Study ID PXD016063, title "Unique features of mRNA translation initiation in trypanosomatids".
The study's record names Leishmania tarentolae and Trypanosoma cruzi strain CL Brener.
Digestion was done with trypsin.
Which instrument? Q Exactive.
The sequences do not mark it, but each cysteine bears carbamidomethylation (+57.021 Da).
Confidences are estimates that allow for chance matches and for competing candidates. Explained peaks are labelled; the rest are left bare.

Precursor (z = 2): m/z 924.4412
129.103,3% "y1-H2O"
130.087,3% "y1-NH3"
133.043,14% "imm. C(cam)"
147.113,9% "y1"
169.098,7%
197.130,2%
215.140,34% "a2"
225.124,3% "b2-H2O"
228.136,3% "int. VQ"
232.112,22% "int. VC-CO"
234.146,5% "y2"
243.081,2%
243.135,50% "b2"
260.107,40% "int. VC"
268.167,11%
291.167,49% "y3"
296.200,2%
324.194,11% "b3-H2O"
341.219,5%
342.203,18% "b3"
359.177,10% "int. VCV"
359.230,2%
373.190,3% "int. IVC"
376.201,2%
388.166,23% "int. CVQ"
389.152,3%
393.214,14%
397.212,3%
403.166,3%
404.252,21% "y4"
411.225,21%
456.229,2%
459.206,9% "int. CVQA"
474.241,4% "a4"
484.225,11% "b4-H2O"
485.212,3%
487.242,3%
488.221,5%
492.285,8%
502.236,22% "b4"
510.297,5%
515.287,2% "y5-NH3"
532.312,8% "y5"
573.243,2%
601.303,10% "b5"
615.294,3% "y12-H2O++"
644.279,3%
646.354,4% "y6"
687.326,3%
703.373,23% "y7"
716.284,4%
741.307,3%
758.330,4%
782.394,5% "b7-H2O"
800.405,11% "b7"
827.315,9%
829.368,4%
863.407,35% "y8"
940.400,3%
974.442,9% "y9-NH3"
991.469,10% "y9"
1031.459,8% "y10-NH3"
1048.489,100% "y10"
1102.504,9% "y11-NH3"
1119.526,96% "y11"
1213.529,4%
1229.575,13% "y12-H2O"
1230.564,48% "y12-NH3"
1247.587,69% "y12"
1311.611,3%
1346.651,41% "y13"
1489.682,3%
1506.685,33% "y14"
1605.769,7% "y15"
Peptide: EIVCVQAGQCGNQIGSK, 0.99
PTMs: only the fixed ones
Chemical formula: C74H126N24O27S2
Calculated monoisotopic mass: 1846.8666 Da
Share of listed intensity explained: 86%
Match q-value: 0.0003
Observed mass: 1846.868 Da
Order not shown by the fragments: E1-I2